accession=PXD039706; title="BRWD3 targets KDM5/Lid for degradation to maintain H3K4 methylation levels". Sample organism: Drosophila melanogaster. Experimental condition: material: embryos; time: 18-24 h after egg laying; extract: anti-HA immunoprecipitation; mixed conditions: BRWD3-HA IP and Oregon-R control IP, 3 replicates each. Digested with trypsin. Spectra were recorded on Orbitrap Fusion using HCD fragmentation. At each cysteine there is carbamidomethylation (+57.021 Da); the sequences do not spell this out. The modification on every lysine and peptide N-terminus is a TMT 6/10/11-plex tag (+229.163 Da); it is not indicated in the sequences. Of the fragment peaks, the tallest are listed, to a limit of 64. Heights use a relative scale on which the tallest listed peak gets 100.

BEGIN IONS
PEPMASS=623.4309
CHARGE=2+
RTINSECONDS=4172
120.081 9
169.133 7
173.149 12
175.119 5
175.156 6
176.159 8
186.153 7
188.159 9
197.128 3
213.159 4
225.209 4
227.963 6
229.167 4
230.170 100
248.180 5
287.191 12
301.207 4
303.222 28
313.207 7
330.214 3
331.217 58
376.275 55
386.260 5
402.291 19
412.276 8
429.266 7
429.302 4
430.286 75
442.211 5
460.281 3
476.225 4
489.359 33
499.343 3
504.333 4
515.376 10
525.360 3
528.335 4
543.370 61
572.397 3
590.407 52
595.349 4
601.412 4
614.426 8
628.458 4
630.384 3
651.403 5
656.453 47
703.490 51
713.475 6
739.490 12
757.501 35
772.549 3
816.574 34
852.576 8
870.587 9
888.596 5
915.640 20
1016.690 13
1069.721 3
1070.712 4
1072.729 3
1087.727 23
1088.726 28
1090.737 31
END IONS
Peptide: TVILTLK
Confidence: 0.50
Alternative assignments: TVLITLK, probability 0.50
Leucine and isoleucine cannot be told apart here.
Assignments, taking the likeliest candidate: 376.275 -> y1; 489.359 -> y2; 590.407 -> y3; 703.490 -> y4; 816.574 -> y5; 915.640 -> y6; 331.217 -> b1; 430.286 -> b2; 543.370 -> b3; 656.453 -> b4; 757.501 -> b5; 870.587 -> b6; 572.397 -> y3-H2O; 412.276 -> b2-H2O; 525.360 -> b3-H2O; 739.490 -> b5-H2O; 852.576 -> b6-H2O; 303.222 -> a1; 402.291 -> a2; 515.376 -> a3; 628.458 -> a4; 614.426 -> p-H2O++; 213.159 -> int(VI); 230.170 -> whole tag